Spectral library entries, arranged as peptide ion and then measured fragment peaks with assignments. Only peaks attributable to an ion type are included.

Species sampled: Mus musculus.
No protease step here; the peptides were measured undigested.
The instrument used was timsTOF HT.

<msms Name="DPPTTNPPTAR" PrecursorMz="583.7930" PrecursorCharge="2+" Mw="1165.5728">
<mass_to_charge>185.090 444.255 468.750 477.753 494.225 526.280 541.312 575.287 626.279 655.353 756.400 857.457 954.502</mass_to_charge>
<i>8 5 5 11 8 33 53 25 9 19 20 31 100</i>
<label>"a2" "y4" "y9-H2O 2+" "y9 2+" "b5-H2O" "y10 2+" "y5" "prec-NH3 2+" "b6" "y6" "y7" "y8" "y9"</label>
</msms>
Confidence: 99%

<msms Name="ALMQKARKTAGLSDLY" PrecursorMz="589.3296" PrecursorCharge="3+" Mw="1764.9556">
<mass_to_charge>295.166 550.328 626.856 635.374 643.365 678.894 727.404 727.897 736.407 783.943 791.425 791.929 792.952 847.961</mass_to_charge>
<i>6 9 4 7 6 17 9 9 100 4 7 10 92 4</i>
<label>"y2" "b10 2+" "b12-NH3 2+" "b12 2+" "b6" "b13 2+" "b14-H2O 2+" "b14-NH3 2+" "b14 2+" "b15-H2O 2+" "y14 2+" "y14 2+ M+1" "b15 2+" "y15 2+"</label>
</msms>
Confidence: 99%

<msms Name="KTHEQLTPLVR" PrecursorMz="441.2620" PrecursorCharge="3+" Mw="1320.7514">
<mass_to_charge>242.666 274.188 304.147 312.658 367.212 369.200 387.269 467.295 479.221 484.325 496.252 585.372 606.293 607.287 624.313 698.467 719.371 737.395</mass_to_charge>
<i>3 3 8 7 5 5 17 12 4 100 8 20 3 5 10 4 3 5</i>
<label>"y4 2+" "y2" "b5-NH3 2+" "b5 2+" "b3" "b6 2+" "y3" "y4-NH3" "b4-NH3" "y4" "b4" "y5" "b5-H2O" "b5-NH3" "b5" "y6" "b6-H2O" "b6"</label>
</msms>
Confidence: 99%

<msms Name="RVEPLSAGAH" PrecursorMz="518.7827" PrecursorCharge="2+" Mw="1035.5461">
<mass_to_charge>227.119 284.137 355.176 385.219 509.774 510.280 664.384 682.396 753.438 782.453 810.448 853.493 881.488</mass_to_charge>
<i>7 12 12 26 15 34 10 9 9 8 21 62 100</i>
<label>"y2" "y3" "y4" "b3" "prec-H2O 2+" "prec-NH3 2+" "b6-H2O" "b6" "b7" "a8" "b8" "a9" "b9"</label>
</msms>
Confidence: 99%